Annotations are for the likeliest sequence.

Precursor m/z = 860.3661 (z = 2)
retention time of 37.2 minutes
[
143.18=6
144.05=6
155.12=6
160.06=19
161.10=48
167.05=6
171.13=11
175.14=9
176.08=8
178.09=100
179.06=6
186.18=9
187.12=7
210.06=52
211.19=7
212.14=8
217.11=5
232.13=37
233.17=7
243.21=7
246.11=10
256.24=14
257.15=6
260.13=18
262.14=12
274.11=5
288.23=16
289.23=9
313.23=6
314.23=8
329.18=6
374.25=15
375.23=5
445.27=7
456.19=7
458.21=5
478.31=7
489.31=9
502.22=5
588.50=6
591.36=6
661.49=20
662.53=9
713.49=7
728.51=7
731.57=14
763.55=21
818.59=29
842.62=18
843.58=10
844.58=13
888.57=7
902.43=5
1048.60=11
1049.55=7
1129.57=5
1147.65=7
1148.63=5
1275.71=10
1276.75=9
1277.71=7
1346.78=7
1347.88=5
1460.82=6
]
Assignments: 262.14 = y2 +DK, 478.31 = y4 +SE, 591.36 = y5 +L, 728.51 = y6 +H, 888.57 = y7 +C(+57.02), 1048.60 = y8 +C(+57.02), 1147.65 = y9 +V, 1275.71 = y11 +GA, 1346.78 = y12 +A, 1460.82 = y13 +N, 260.13 = b2 +(+57.02)-MA, 374.25 = b3 +N, 445.27 = b4 +A, 502.22 = b5 +G, 161.10 = a1, 232.13 = a2, 375.23 = b3 M+1, 1049.55 = y8 M+1, 1148.63 = y9 M+1, 1276.75 = y11 M+1, 1347.88 = y12 M+1
What it could be:
#1 (+57.02)-MANAGAVC(+57.02)C(+57.02)HLSEDK (0.55)
#2 M(+57.02)ANAGAVC(+57.02)C(+57.02)HLSEDK (0.15)

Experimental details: The digestion used trypsin. How were the ions fragmented? By HCD. MS2 resolution: low (0.5 m/z tolerance).